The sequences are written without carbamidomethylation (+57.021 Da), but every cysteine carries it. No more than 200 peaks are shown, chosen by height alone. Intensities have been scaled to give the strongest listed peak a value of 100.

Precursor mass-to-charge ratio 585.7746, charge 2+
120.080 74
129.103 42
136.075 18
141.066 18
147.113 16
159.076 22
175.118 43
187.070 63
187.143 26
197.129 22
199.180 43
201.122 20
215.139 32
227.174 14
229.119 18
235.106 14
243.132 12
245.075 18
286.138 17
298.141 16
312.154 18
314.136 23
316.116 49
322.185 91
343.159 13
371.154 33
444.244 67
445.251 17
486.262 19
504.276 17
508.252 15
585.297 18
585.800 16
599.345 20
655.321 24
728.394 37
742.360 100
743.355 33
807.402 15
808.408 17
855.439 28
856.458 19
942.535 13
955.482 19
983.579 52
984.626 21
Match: ADEISFADFR
Assignment confidence: 0.99
Next best: n/a
PTMs: none; Molecular formula: C52H75N13O18; Calculated monoisotopic mass: 1169.5353 Da; Matched intensity: 45%; Cleavages seen: 7 of 9; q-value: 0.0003; Measured neutral mass: 1169.535 Da
Peak labels: y6 at 742.36 | y2 at 322.19 | imm(F) at 120.08 | b2 at 187.07 | b3 at 316.12 | y1 at 175.12 | internal EI-CO at 215.14 | y7 at 855.44 | y5 at 655.32 | a2 at 159.08 | internal IS at 201.12 | internal DE at 245.08 | y4 at 508.25 | internal SF at 235.11 | internal EI at 243.13

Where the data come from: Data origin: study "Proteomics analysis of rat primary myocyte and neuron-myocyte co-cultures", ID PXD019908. The sample originates from Rattus norvegicus. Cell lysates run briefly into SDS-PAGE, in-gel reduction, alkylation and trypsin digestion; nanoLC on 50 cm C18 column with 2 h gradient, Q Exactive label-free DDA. Experimental condition: material: neonatal cardiomyocyte and sympathetic neuron co-culture cells; treatment: co-culture with sympathetic stellate neurons. Digest: trypsin. Note that the instrument was Q Exactive.